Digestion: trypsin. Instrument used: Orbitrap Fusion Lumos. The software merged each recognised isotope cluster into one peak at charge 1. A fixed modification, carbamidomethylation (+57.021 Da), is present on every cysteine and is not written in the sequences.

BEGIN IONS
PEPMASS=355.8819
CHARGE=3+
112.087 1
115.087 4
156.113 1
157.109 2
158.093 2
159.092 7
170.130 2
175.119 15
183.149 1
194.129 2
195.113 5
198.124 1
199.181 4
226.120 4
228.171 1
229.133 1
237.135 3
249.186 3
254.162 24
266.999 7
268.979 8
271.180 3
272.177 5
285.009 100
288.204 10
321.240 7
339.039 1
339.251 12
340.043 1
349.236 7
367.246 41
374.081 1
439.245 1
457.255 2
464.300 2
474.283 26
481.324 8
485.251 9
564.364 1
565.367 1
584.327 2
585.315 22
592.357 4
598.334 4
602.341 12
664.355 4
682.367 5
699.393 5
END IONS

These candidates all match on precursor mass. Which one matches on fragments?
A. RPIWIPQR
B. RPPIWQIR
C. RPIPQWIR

RPIPQWIR (C). Looking at matched b and y ions, we get 4 for A, 5 for B and 9 for C.

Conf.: 99%
Fragment matches:
112.087  imm R-NH3
157.109  y1-H2O
158.093  y1-NH3
159.092  imm W
175.119  y1
198.124  internal-PQ-CO
226.120  internal-PQ
229.133  y3-NH3 2+
237.135  b2-NH3
254.162  b2
271.180  y2-NH3
288.204  y2
339.251  a3
349.236  b3-H2O
367.246  b3
457.255  y3-NH3
464.300  b4
474.283  y3
564.364  a5
585.315  y4-NH3
592.357  b5
602.341  y4
682.367  y5-NH3
699.393  y5